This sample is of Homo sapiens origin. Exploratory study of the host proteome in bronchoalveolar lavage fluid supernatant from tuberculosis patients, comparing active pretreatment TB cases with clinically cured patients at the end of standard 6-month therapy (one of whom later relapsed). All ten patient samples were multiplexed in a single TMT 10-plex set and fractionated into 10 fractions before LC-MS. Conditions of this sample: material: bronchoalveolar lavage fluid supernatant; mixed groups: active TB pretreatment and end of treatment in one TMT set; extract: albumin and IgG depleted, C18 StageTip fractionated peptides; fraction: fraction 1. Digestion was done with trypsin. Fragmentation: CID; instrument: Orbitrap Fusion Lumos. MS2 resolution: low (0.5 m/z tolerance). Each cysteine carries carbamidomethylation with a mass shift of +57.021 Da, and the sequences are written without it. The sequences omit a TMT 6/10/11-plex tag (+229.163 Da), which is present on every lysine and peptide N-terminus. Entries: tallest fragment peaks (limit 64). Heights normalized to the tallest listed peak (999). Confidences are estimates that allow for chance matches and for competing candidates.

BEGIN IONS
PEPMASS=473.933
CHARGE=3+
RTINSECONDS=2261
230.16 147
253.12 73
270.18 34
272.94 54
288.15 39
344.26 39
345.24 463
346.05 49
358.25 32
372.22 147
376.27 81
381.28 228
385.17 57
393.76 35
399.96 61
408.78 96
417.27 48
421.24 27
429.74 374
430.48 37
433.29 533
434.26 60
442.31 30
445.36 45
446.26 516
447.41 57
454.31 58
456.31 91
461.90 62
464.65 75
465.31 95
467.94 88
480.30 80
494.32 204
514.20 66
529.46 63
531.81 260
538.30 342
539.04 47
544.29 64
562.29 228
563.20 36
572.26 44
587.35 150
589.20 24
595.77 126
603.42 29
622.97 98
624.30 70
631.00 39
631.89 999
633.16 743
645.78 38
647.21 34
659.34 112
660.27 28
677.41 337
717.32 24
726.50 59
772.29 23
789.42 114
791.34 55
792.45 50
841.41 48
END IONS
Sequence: DELRDEGK (secure)
Formula: C54[13C]8H104N14[15N]2O21
Intensity explained: 46%
Backbone bonds with an ion: 6 of 7
Organism: Homo sapiens
Observed mass: 1418.777 Da
Cleavage: one end was not made by the enzyme
Explained peaks:
b1: 345.24
y1-H2O: 358.25
b4^2+: 372.22
y1: 376.27
y5^2+: 417.27
b5^2+: 429.74
y2: 433.29
y2 iso1: 434.26
a2: 446.26
b2-H2O: 456.31
prec-H2O^3+: 467.94
b6^2+: 494.32
y7^2+: 538.30
y3-H2O: 544.29
y3: 562.29
y3 iso1: 563.20
b3: 587.35
y4-H2O: 659.34
y4-H2O iso1: 660.27
y4: 677.41